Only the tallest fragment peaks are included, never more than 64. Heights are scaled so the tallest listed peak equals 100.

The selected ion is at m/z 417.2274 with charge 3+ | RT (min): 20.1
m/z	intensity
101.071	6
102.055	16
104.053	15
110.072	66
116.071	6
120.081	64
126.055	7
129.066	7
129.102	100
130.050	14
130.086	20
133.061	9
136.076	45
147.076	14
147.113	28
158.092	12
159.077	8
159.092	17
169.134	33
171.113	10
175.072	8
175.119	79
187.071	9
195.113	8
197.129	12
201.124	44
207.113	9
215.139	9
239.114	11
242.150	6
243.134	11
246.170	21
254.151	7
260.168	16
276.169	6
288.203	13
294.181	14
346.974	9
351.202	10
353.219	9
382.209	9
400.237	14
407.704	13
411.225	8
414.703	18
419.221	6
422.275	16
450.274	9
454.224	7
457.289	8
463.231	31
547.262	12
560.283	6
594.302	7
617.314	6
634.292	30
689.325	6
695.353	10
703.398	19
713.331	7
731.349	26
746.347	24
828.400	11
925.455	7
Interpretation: PVKPPPSEGWR
Reliability: 0.99
Other candidates: none
Mods: none
Elemental formula: C58H88N16O15
Theoretical neutral mass: 1248.6615 Da
Intensity explained: 32%
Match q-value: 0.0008
From protein: Conserved protein (Rv0530, O06396)
Residues: 104-114
Organism: Mycobacterium tuberculosis
Order taken from the database: P1-V2, E8-W10
Fragment matches:
102.055 imm E
158.092 y1-NH3
159.092 imm W
169.134 a2
175.119 y1
197.129 b2
260.168 b5 2+
411.225 precursor-H2O 3+
414.703 y7 2+
422.275 b4
454.224 y8-H2O 2+
463.231 y8 2+
547.262 y4
634.292 y5
713.331 y6-H2O
731.349 y6
828.400 y7
925.455 y8

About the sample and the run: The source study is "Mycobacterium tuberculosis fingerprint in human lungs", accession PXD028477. Species in the dataset: Homo sapiens and Mycobacterium tuberculosis H37Rv. Recorded for this sample: material: exhaled breath condensate; extract: total protein, trypsin digest. Enzymatic digestion was performed using trypsin. The experiment used Q Exactive HF-X as its mass spectrometer.